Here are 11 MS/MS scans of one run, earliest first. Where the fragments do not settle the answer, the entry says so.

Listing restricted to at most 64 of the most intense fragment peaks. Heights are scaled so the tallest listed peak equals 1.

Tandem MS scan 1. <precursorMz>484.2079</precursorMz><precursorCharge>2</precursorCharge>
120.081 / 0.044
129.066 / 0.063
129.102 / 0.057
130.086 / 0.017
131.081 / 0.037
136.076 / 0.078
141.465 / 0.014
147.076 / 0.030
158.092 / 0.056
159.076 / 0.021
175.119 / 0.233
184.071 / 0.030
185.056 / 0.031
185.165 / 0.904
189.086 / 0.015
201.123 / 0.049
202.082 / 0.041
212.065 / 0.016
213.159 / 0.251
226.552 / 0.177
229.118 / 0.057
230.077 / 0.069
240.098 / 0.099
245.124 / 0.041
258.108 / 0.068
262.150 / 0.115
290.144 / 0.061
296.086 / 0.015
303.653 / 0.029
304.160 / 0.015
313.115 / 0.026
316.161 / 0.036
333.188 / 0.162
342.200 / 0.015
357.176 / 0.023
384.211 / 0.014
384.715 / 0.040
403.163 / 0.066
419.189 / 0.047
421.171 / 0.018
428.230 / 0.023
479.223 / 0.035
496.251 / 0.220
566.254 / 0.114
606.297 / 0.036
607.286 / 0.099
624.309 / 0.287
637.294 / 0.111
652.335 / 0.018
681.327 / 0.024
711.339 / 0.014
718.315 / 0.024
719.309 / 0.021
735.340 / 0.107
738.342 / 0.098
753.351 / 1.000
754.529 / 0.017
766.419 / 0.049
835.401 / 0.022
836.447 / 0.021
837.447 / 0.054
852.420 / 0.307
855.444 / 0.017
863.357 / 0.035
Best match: NDTAFEDR (firm, 99%)
Elemental formula: C39H58N12O17; Intensity explained: 15%; Measured neutral mass: 966.401 Da
Labelled peaks: 120.081 [imm(F)]; 158.092 [y1-17]; 175.119 [y1]; 202.082 [a2]; 212.065 [b2-18]; 230.077 [b2]; 290.144 [y2]; 313.115 [b3-18]; 419.189 [y3]; 566.254 [y4]; 637.294 [y5]; 738.342 [y6]

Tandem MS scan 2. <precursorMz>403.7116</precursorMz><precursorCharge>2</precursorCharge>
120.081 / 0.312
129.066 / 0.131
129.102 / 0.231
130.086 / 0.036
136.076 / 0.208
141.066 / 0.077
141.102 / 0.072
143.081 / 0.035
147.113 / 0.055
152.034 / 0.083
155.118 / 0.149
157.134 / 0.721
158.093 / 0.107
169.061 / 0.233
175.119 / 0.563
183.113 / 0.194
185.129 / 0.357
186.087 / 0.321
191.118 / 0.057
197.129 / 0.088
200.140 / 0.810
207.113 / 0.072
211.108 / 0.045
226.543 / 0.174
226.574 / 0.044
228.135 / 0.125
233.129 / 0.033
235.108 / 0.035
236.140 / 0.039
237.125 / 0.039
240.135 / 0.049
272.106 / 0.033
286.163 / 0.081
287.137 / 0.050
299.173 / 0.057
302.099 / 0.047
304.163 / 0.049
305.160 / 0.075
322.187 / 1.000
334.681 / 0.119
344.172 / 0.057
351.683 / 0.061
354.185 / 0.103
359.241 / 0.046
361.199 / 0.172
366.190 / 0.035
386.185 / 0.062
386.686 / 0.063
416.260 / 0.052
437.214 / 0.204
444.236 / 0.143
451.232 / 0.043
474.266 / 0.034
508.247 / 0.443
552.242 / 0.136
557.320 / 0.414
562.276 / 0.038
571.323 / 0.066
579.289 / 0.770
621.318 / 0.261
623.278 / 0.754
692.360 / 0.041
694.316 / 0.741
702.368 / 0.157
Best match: NLAGFER (firm, 99%)
Elemental formula: C35H55N11O11; Intensity explained: 28%; Measured neutral mass: 805.409 Da
Labelled peaks: 120.081 [imm(F)]; 158.093 [y1-17]; 175.119 [y1]; 200.140 [a2]; 211.108 [b2-17]; 228.135 [b2]; 287.137 [y2-17]; 299.173 [b3]; 304.163 [y2]; 451.232 [y3]; 508.247 [y4]; 579.289 [y5]

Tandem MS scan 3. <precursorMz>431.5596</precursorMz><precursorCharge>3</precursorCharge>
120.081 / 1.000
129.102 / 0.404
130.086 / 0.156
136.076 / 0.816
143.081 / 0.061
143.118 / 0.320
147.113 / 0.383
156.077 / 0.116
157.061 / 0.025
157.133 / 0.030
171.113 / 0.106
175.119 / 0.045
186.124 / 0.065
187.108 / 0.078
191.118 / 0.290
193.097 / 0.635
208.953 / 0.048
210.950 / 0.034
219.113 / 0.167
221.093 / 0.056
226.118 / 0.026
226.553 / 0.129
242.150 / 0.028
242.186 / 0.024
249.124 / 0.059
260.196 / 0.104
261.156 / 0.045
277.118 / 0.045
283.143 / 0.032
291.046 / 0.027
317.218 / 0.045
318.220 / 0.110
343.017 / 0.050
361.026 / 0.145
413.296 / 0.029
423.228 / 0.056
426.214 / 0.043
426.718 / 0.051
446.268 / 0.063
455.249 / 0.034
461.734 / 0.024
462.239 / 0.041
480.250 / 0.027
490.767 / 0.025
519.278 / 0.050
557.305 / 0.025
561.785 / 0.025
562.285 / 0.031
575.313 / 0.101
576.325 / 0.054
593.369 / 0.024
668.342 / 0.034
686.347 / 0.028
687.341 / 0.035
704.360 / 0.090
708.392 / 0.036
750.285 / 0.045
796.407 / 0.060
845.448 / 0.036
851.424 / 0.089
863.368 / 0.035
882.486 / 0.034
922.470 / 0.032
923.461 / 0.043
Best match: AVYNHDYGILK (firm, 99%)
Elemental formula: C60H89N15O17; Intensity explained: 37%; Measured neutral mass: 1291.657 Da
Labelled peaks: 129.102 [y1-18]; 130.086 [y1-17]; 136.076 [imm(Y)]; 143.118 [a2]; 147.113 [y1]; 171.113 [b2]; 242.186 [y2-18]; 260.196 [y2]; 423.228 [y7^2+]; 480.250 [y8^2+]; 561.785 [y9^2+]; 562.285 [y9^2+ iso1]; 593.369 [y5]; 708.392 [y6]; 845.448 [y7]; 863.368 [b7]

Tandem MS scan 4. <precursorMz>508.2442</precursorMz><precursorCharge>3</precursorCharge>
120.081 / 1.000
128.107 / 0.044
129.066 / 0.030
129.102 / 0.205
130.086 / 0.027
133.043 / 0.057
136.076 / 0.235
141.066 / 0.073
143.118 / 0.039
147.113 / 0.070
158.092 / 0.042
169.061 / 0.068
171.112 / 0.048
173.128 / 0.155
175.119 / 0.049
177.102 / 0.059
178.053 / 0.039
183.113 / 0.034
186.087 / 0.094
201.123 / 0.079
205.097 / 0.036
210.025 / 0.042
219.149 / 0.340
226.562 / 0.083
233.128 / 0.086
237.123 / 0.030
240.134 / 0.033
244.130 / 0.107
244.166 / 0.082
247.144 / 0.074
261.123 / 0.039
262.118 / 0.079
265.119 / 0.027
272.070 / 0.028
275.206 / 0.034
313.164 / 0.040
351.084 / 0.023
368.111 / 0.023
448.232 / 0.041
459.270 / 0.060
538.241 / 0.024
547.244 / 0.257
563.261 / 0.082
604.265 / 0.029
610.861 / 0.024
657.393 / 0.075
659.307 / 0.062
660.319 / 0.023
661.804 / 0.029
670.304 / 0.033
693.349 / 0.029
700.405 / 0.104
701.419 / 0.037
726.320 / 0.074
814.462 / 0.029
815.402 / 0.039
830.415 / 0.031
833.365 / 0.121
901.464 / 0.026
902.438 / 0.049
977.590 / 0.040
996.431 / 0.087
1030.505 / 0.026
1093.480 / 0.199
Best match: VTYEEAHEFIER (fair, 80%)
Measured neutral mass: 1521.711 Da
Labelled peaks: 120.081 [imm(F)]; 136.076 [imm(Y)]; 158.092 [y1-17]; 173.128 [a2]; 175.119 [y1]; 183.113 [b2-18]; 201.123 [b2]; 604.265 [b5-18]; 661.804 [y10^2+]; 693.349 [y5]; 830.415 [y6]; 901.464 [y7]; 1030.505 [y8]

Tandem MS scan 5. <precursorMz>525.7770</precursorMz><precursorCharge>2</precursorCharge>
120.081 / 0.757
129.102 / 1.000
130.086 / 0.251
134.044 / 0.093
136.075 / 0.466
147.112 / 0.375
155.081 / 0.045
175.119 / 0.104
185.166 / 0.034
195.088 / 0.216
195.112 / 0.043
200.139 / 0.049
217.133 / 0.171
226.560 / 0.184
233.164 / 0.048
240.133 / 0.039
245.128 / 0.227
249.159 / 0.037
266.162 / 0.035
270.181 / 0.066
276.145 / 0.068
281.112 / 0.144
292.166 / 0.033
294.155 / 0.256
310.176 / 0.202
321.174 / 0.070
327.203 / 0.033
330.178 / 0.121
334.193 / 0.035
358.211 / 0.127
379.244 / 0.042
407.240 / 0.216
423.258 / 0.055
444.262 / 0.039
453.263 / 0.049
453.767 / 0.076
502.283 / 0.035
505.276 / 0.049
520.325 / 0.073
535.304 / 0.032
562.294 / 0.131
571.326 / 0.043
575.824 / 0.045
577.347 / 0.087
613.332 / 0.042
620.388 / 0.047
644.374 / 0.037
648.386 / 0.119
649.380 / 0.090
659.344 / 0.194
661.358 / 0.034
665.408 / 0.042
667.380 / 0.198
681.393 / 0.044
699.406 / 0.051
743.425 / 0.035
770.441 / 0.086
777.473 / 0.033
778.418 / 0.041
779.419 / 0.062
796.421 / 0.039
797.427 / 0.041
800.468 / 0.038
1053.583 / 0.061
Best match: KLLENTAFD (tentative, 50%)
Measured neutral mass: 1049.539 Da
Labelled peaks: 120.081 [imm(F)]; 134.044 [y1]; 281.112 [y2]; 681.393 [b6-18]; 699.406 [b6]; 770.441 [b7]

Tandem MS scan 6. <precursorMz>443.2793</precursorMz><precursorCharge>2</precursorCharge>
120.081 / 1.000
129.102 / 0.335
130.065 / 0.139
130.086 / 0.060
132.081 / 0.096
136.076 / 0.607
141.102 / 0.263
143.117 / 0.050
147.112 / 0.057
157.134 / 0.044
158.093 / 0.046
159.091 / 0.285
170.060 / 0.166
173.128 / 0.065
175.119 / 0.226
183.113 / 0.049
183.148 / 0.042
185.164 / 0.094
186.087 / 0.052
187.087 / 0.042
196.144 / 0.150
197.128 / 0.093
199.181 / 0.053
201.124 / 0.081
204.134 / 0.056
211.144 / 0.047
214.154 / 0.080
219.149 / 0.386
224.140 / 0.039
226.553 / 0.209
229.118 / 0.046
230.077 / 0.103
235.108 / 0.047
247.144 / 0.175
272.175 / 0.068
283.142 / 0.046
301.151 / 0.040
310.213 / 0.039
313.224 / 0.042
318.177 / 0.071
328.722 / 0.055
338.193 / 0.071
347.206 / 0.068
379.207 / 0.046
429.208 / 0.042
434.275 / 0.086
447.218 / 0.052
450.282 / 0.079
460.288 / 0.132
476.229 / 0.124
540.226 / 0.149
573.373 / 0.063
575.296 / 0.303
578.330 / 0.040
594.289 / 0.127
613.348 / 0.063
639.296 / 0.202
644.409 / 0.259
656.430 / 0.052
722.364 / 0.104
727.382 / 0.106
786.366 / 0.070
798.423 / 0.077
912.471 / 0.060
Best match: QIALLTAR (good, 90%)
Elemental formula: C39H72N12O11; Intensity explained: 12%; Measured neutral mass: 884.544 Da
Labelled peaks: 158.093 [y1-17]; 175.119 [y1]; 214.154 [a2]; 224.140 [b2-18]; 347.206 [y3]; 434.275 [prec-18^2+]; 460.288 [y4]; 573.373 [y5]; 644.409 [y6]

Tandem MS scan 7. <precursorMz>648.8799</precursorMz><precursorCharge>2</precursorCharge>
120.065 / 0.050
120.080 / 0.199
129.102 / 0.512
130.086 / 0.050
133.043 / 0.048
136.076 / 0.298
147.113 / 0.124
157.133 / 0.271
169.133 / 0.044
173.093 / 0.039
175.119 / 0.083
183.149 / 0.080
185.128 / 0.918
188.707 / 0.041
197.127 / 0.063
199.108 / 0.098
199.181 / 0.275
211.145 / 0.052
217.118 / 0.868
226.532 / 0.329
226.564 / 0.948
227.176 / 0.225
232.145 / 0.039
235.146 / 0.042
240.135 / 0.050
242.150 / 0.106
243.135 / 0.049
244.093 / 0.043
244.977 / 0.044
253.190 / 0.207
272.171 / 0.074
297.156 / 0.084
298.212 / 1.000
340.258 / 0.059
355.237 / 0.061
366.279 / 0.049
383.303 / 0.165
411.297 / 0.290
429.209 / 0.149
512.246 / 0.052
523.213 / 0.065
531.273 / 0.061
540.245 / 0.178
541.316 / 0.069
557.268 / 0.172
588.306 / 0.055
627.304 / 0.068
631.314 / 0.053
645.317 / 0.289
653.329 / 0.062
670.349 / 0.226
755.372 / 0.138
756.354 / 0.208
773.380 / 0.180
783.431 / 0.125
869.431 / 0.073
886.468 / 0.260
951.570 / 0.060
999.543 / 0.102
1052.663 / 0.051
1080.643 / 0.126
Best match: IALLLQGKNEPT (firm, 99%)
Elemental formula: C58H101N15O18; Intensity explained: 56%; Measured neutral mass: 1295.745 Da
Labelled peaks: 120.065 [y1]; 157.133 [a2]; 185.128 [b2]; 199.108 [y2-18]; 199.181 [LL-28 internal]; 217.118 [y2]; 227.176 [LL internal]; 242.150 [LQ internal]; 244.093 [NE internal]; 298.212 [b3]; 340.258 [LLL internal]; 383.303 [a4]; 411.297 [b4]; 429.209 [GKNE internal]; 588.306 [y5]; 627.304 [y6-18]; 645.317 [y6]; 755.372 [y7-18]; 756.354 [y7-17]; 773.380 [y7]; 869.431 [y8-17]; 886.468 [y8]; 999.543 [y9]; 1080.643 [b10]

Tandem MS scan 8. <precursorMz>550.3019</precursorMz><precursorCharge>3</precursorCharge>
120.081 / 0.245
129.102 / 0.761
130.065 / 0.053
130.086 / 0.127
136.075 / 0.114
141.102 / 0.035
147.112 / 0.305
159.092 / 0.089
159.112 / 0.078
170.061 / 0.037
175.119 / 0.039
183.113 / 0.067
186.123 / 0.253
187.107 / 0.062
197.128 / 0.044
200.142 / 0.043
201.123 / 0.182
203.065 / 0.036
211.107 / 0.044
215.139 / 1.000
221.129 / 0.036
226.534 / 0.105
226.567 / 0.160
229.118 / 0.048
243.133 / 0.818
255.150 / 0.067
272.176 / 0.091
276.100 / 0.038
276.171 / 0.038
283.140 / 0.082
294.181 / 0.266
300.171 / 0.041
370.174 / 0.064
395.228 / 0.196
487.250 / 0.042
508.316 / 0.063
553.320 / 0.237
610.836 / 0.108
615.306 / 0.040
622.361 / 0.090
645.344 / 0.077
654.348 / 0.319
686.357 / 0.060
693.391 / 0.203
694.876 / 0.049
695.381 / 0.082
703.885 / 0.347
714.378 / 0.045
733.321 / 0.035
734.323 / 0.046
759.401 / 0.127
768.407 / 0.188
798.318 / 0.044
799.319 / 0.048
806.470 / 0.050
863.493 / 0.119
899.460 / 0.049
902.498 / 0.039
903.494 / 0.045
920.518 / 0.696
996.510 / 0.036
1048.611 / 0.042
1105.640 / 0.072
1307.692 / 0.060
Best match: IEVSDGKGGIANLTFK (firm, 99%)
Elemental formula: C73H121N19O24; Intensity explained: 82%; Measured neutral mass: 1647.884 Da
Labelled peaks: 120.081 [imm(F)]; 129.102 [y1-18]; 130.086 [y1-17]; 147.112 [y1]; 159.112 [VS-28 internal]; 186.123 [GK internal]; 187.107 [VS internal]; 201.123 [EV-28 internal]; 203.065 [SD internal]; 211.107 [EV-18 internal]; 215.139 [a2]; 229.118 [EV internal]; 243.133 [b2]; 276.171 [y2-18]; 294.181 [y2]; 395.228 [y3]; 508.316 [y4]; 553.320 [y11^2+]; 610.836 [y12^2+]; 622.361 [y5]; 645.344 [y13-18^2+]; 654.348 [y13^2+]; 693.391 [y6]; 694.876 [y14-18^2+]; 695.381 [y14-18^2+ iso1]; 703.885 [y14^2+]; 759.401 [y15-18^2+]; 768.407 [y15^2+]; 806.470 [y7]; 863.493 [y8]; 902.498 [y9-18]; 903.494 [y9-17]; 920.518 [y9]; 1048.611 [y10]; 1105.640 [y11]; 1307.692 [y13]

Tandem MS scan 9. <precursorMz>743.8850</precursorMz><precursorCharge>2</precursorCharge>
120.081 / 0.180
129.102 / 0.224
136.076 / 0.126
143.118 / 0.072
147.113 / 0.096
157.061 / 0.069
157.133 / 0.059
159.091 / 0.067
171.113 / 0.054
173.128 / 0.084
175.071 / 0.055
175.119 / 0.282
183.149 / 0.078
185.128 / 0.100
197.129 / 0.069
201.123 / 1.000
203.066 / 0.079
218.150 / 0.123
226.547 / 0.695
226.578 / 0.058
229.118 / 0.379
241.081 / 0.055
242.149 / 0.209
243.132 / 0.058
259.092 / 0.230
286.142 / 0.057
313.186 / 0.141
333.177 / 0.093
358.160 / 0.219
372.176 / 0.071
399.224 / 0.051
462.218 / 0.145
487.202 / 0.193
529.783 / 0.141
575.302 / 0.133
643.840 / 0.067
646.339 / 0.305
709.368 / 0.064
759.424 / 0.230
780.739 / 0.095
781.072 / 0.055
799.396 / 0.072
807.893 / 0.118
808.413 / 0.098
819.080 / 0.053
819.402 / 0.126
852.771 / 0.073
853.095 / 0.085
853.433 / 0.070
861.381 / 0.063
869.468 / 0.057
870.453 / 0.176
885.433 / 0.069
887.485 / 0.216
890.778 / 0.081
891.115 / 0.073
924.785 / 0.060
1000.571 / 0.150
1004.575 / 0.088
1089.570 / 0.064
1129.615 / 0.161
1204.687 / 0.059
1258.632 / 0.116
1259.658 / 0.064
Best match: DIEELQIALEDAK (firm, 99%)
Elemental formula: C64H107N15O25; Intensity explained: 55%; Measured neutral mass: 1485.755 Da
Labelled peaks: 129.102 [y1-18]; 147.113 [y1]; 157.133 [IA-28 internal]; 185.128 [IA internal]; 201.123 [a2]; 218.150 [y2]; 229.118 [b2]; 241.081 [EE-18 internal]; 242.149 [LQ internal]; 243.132 [IE internal]; 259.092 [EE internal]; 313.186 [QIA internal]; 333.177 [y3]; 358.160 [b3]; 372.176 [IEE internal]; 462.218 [y4]; 487.202 [b4]; 575.302 [y5]; 646.339 [y6]; 759.424 [y7]; 869.468 [y8-18]; 870.453 [y8-17]; 887.485 [y8]; 1000.571 [y9]; 1129.615 [y10]

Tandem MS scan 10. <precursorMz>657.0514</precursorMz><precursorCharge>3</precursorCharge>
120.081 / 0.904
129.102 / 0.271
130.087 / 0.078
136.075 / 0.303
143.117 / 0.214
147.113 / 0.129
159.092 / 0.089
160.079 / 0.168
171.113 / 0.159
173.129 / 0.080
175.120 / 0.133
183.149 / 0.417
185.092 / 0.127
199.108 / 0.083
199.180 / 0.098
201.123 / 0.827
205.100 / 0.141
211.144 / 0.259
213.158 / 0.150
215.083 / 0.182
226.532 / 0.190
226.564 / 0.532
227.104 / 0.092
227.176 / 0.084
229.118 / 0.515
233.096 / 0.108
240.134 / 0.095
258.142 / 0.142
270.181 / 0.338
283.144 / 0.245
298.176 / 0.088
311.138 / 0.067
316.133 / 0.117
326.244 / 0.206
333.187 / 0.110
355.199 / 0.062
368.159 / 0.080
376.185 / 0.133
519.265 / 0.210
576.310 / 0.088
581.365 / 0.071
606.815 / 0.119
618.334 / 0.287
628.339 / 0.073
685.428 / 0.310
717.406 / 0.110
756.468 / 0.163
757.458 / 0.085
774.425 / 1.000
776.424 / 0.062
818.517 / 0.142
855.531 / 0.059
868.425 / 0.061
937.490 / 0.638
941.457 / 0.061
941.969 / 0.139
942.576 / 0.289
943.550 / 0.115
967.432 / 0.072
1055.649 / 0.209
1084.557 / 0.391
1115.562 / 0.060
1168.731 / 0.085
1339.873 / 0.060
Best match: MTTPSLGLLLSVAPIKAEK (firm, 99%)
Elemental formula: C89H157N21O26S; Intensity explained: 19%; Measured neutral mass: 1968.132 Da
Labelled peaks: 129.102 [y1-18]; 130.087 [y1-17]; 147.113 [y1]; 205.100 [a2]; 215.083 [b2-18]; 233.096 [b2]; 258.142 [y2-18]; 316.133 [b3-18]; 685.428 [y6]; 756.468 [y7]; 818.517 [y16^2+]; 855.531 [y8]; 942.576 [y9]; 1055.649 [y10]; 1168.731 [y11]

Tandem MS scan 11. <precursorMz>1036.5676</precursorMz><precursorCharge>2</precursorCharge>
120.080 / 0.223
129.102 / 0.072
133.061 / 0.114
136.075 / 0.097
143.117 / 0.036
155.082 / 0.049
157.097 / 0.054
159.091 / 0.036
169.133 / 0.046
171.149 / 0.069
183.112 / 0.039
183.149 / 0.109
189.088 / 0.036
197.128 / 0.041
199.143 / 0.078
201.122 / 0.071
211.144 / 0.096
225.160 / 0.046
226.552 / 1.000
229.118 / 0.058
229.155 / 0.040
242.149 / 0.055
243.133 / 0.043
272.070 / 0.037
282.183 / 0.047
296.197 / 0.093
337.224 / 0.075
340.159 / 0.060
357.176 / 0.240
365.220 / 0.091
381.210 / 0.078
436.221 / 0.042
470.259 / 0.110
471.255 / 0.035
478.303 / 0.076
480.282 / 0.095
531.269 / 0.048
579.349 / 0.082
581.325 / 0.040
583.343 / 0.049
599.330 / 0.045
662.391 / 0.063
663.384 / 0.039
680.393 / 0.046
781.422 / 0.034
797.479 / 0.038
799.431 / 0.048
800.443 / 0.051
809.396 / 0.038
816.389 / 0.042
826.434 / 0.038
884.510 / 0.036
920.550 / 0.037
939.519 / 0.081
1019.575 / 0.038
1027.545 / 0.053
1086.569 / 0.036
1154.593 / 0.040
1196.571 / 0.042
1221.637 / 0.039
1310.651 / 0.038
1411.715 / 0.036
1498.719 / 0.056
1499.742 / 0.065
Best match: DIQIIENIPTLSVTVVGFN (fair, 80%)
Measured neutral mass: 2071.121 Da
Labelled peaks: 120.080 [imm(F)]; 133.061 [y1]; 201.122 [a2]; 229.118 [b2]; 357.176 [b3]; 436.221 [y4]; 470.259 [b4]; 583.343 [b5]; 809.396 [b7-17]; 826.434 [b7]; 939.519 [b8]; 1027.545 [prec-18^2+]

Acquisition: Origin (species): Fervidobacterium pennivorans DSM 9078. enzyme=trypsin. The instrument used was Orbitrap Exploris 480.